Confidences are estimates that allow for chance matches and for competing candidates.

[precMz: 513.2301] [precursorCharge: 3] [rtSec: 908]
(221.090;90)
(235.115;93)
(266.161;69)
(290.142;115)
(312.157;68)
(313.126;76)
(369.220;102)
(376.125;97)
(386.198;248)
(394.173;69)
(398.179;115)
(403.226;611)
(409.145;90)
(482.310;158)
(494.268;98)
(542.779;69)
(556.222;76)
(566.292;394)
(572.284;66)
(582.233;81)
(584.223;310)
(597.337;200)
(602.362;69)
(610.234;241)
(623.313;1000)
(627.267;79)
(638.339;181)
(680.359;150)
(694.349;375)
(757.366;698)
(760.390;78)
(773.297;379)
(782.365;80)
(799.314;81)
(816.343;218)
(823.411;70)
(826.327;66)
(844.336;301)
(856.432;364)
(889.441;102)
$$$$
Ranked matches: {"YPHC(cam)TGGAAGYIDR": "99%"}
Elemental formula: C66H96N20O21S
Monoisotopic mass: 1536.6780 Da
Precursor mass error: -6.2 ppm
From protein: Heparan-alpha-glucosaminide N-acetyltransferase (Hgsnat, Q3UDW8)
Location: 452-465
Neutral mass: 1536.668 Da
Fragment assignments:
623.31 → y5
403.23 → y3
566.29 → y4
773.30 → b7
694.35 → y6
844.34 → b8
386.20 → y3-17
610.23 → internal PHC(cam)TGG
816.34 → a8
290.14 → y2
398.18 → b3
376.13 → internal C(cam)TGG
235.12 → internal PH
221.09 → internal GY
312.16 → y5(2+)
826.33 → b8-18

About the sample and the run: The sample was taken from Mus musculus. Experimental condition: material: spleen macrophages; health: beta-thalassemia; genotype: Hbbth3/+ (heterozygous beta1/beta2 globin deletion). Protease used: trypsin. Recorded on timsTOF Pro 2.